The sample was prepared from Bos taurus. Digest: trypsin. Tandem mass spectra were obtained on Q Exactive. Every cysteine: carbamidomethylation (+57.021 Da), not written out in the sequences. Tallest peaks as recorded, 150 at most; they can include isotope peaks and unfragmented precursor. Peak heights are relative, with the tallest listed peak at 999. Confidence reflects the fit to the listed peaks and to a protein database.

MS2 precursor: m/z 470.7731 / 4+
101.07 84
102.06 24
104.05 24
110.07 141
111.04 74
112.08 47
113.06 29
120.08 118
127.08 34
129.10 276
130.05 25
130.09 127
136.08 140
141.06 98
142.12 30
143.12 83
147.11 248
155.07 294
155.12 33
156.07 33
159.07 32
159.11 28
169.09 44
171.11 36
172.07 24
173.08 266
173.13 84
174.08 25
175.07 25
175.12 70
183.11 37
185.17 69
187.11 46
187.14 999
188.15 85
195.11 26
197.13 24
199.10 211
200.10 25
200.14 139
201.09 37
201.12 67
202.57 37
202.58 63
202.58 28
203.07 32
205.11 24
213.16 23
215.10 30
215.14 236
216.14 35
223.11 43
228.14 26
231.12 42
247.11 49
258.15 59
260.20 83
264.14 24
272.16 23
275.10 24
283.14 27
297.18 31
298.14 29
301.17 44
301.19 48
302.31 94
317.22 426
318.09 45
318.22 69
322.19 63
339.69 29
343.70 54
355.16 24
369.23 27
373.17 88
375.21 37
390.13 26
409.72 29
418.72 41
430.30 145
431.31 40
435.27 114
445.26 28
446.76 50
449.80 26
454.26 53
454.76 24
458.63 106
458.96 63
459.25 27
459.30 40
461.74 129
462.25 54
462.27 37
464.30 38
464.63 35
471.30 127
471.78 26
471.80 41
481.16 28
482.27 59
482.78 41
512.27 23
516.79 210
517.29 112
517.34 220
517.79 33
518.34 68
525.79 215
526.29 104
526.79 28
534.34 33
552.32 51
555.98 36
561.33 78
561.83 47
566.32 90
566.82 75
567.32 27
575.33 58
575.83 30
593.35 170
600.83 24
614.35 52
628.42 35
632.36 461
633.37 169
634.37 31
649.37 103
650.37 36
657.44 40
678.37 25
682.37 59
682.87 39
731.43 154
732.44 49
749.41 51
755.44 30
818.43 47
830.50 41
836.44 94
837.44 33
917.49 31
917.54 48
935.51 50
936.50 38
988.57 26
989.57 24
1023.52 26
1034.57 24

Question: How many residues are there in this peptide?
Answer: It contains 18 residues.

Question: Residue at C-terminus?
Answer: Lysine [K].

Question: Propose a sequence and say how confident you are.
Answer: TLGNKIQHASVVDSLGLK 99%

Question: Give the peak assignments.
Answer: 101.07 -> immonium Q, 110.07 -> immonium H, 129.10 -> y1-H2O, 130.09 -> y1-NH3, 143.12 -> int(LG-CO), 147.11 -> y1, 159.11 -> y3^2, 171.11 -> int(LG), 172.07 -> int(GN), 173.13 -> int(SL-CO), 175.07 -> int(DS-CO), 183.11 -> int(SL-H2O), 187.11 -> int(SV), 187.14 -> a2, 188.15 -> a2 M+1, 197.13 -> b2-H2O, 201.12 -> int(SL), 203.07 -> int(DS), 215.10 -> int(VD), 215.14 -> b2, 258.15 -> int(ASV), 260.20 -> y2, 272.16 -> b3, 317.22 -> y3, 318.22 -> y3 M+1, 373.17 -> int(DSLG), 430.30 -> y4, 431.31 -> y4 M+1, 446.76 -> b8^2, 482.27 -> b9^2, 482.78 -> b9^2 M+1, 516.79 -> b10-H2O^2, 517.29 -> b10-H2O^2 M+1, 517.34 -> y5, 517.79 -> b10-H2O^2 M+2, 518.34 -> y5 M+1, 525.79 -> b10^2, 526.29 -> b10^2 M+1, 526.79 -> b10^2 M+2, 555.98 -> y16^3, 566.32 -> b11-H2O^2, 566.82 -> b11-H2O^2 M+1, 567.32 -> b11-H2O^2 M+2, 575.33 -> b11^2, 575.83 -> b11^2 M+1, 614.35 -> y6-H2O, 632.36 -> y6, 633.37 -> y6 M+1, 634.37 -> y6 M+2, 682.37 -> b13^2, 682.87 -> b13^2 M+1, 731.43 -> y7, 732.44 -> y7 M+1, 755.44 -> b7, 830.50 -> y8, 917.54 -> y9, 988.57 -> y10, 989.57 -> y10 M+1

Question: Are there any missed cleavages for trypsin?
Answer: Yes, 1; the enzyme did not cut after K5.

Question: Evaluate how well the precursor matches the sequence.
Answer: Taking 470.7705 as the calculated m/z, the error equals +5.6 ppm.

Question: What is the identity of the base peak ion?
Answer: m/z 187.14 is due to a2, that is, the first 2 residues (TL), charge 1+, minus CO.

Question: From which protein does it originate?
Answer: Zona pellucida sperm-binding protein 2 (ZP2, Q9BH10), residues 63 to 80.